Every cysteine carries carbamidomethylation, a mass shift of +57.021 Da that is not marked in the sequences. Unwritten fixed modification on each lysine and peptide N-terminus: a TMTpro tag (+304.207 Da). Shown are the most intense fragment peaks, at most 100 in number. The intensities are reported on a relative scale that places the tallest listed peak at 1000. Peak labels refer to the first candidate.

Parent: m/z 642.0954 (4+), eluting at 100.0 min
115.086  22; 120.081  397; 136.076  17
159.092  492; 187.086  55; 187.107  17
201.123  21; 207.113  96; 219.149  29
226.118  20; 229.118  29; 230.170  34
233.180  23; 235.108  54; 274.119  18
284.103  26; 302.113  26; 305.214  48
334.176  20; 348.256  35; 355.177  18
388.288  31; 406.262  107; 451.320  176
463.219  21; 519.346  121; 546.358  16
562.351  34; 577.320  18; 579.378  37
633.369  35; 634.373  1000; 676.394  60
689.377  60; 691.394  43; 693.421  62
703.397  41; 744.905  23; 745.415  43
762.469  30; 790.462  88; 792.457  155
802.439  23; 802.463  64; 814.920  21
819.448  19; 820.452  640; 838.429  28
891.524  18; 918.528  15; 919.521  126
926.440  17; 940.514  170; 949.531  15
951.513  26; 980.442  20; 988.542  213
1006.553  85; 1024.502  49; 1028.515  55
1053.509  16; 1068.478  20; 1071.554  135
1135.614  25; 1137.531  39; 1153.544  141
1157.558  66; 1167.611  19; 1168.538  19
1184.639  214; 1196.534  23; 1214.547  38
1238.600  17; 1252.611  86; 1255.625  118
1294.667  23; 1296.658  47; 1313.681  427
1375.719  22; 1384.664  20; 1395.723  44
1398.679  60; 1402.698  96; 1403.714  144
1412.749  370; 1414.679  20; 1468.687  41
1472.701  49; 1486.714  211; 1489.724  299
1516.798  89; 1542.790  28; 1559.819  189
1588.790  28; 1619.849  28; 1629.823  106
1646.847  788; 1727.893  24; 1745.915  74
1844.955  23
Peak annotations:
451.320  y(1)
579.378  y(2)
693.421  y(3)
918.528  y(5)
1313.681  y(8)
1412.749  y(9)
1559.819  y(10)
1646.847  y(11)
1745.915  y(12)
406.262  b(1)
519.346  b(2)
634.373  b(3)
820.452  b(4)
919.521  b(5)
1006.553  b(6)
1403.714  b(9)
1516.798  b(10)
562.351  y(2)-17
676.394  y(3)-17
1296.658  y(8)-17
1395.723  y(9)-17
1542.790  y(10)-17
814.920  y(11)-18^2+
1727.893  y(12)-18
1071.554  y(15)-18^2+
802.439  b(4)-18
988.542  b(6)-18
1135.614  b(7)-18
1629.823  b(11)-18
792.457  a(4)
891.524  a(5)
1375.719  a(9)
187.107  internal-VS
201.123  internal-ID-28
207.113  internal-SF-28
226.118  internal-PQ
229.118  internal-ID
235.108  internal-SF
274.119  internal-DW-28
302.113  internal-DW
334.176  internal-VSF
120.081  imm. F
159.092  imm. W
305.214  whole tag
Best candidate: TIDWVSFVEIMPQNQK and a sodium ion in place of a proton (+21.982 Da), position not fixed by the fragments
Confidence: very likely
Alternative assignments: none close

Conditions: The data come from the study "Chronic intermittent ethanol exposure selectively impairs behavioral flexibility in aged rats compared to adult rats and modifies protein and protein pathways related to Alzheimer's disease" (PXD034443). Sampled organism(s): Rattus norvegicus. Sample conditions: material: hippocampus; time: aged (70 weeks old at start); tmt mix: ethanol gavage and water gavage rats; fraction: 14. The proteins had been digested by trypsin. Data acquired on Q Exactive HF.